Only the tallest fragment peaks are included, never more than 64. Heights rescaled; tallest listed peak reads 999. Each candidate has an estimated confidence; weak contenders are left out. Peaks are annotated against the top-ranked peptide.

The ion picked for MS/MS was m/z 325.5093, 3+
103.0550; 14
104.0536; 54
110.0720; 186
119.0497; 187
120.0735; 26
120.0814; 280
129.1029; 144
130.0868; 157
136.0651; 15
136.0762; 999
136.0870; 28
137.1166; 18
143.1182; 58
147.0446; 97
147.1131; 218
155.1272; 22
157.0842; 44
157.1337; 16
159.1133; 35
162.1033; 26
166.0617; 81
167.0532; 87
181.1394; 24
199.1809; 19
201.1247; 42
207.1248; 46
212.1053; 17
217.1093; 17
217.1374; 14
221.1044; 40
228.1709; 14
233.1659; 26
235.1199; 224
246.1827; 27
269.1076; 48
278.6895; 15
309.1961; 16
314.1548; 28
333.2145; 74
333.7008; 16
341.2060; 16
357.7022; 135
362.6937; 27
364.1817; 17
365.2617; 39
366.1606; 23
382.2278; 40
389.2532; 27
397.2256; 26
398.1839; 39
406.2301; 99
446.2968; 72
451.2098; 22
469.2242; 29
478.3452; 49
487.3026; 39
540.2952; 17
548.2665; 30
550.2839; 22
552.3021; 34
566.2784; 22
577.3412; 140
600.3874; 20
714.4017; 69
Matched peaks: 147.1131 -> y1 | 246.1827 -> y2 | 333.2145 -> y3 | 446.2968 -> y4 | 577.3412 -> y5 | 714.4017 -> y6 | 357.7022 -> y6(2+) | 406.2301 -> y7(2+) | 398.1839 -> b3 | 129.1029 -> y1-H2O | 130.0868 -> y1-NH3 | 228.1709 -> y2-H2O | 397.2256 -> y7-H2O(2+) | 201.1247 -> internal-LS | 207.1248 -> internal-PH-CO | 235.1199 -> internal-PH | 269.1076 -> internal-HM | 366.1606 -> internal-PHM | 469.2242 -> internal-HMLS | 566.2784 -> internal-PHMLS | 104.0536 -> M immonium | 110.0720 -> H immonium | 136.0762 -> Y immonium
Shortlist:
#1 YPHMLSVK (prob. 99%)
Modifications: none | Elemental formula: C45H71N11O11S | Calculated monoisotopic mass: 973.5055 Da | Precursor error: +0.6 ppm | Matched intensity: 63% | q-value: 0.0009 | From protein: U6 snRNA-associated Sm-like protein LSm2 (LSM2, Q9Y333) | Location: 51-58 | Precursor neutral mass: 973.506 Da | Order not fixed by the main ion series: none

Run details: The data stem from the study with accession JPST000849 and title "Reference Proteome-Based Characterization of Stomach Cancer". Species sampled: Homo sapiens. Quantitative proteomic characterization of stomach (gastric) cancer cell lines using a SILAC-labelled reference proteome as an internal standard. Several gastric cancer cell lines (SNU-1, SNU-5, SNU-16, MKN-45, MKN-74) were analysed with replicates and peptide fractionation. Sample details: strain: SNU-16; material: cells; health: stomach cancer; fraction: fraction 6. Proteolysis was carried out with trypsin. Instrument and fragmentation method: Q Exactive, HCD.